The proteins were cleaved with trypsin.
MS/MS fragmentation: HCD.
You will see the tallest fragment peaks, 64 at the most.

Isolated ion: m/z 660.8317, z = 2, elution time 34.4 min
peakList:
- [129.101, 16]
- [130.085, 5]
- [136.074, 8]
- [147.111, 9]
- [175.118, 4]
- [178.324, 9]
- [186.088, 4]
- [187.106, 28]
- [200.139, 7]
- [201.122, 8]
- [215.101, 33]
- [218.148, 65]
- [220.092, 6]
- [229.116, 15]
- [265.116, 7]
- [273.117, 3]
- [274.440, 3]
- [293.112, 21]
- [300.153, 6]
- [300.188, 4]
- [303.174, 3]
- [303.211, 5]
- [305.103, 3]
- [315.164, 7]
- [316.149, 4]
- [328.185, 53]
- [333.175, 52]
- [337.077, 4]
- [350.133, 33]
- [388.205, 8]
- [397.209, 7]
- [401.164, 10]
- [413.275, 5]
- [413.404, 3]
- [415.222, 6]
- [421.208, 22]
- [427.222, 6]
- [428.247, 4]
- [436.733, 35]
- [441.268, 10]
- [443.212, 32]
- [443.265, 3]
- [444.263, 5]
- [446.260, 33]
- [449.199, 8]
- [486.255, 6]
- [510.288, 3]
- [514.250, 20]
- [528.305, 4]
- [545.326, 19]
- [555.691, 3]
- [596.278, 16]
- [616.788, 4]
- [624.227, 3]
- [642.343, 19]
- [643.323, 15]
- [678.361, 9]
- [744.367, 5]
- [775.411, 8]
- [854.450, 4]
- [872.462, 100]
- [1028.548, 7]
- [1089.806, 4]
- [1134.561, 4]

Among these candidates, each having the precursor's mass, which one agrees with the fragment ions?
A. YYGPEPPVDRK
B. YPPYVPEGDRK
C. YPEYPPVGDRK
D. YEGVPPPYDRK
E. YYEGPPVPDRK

Answer: D
Count of matched b and y ions: 2 for A, 2 for B, 2 for C, 11 for D and 2 for E.

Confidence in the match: confident, 99%
Matched peaks:
| m/z | ion |
|---|---|
| 129.101 | y1-H2O |
| 130.085 | y1-NH3 |
| 136.074 | imm. Y |
| 147.111 | y1 |
| 265.116 | a2 |
| 293.112 | b2 |
| 303.211 | y2 |
| 350.133 | b3 |
| 388.205 | y6 2+ |
| 421.208 | a4 |
| 436.733 | y7 2+ |
| 449.199 | b4 |
| 678.361 | y5 |
| 775.411 | y6 |
| 854.450 | y7-H2O |
| 872.462 | y7 |
| 1028.548 | y9 |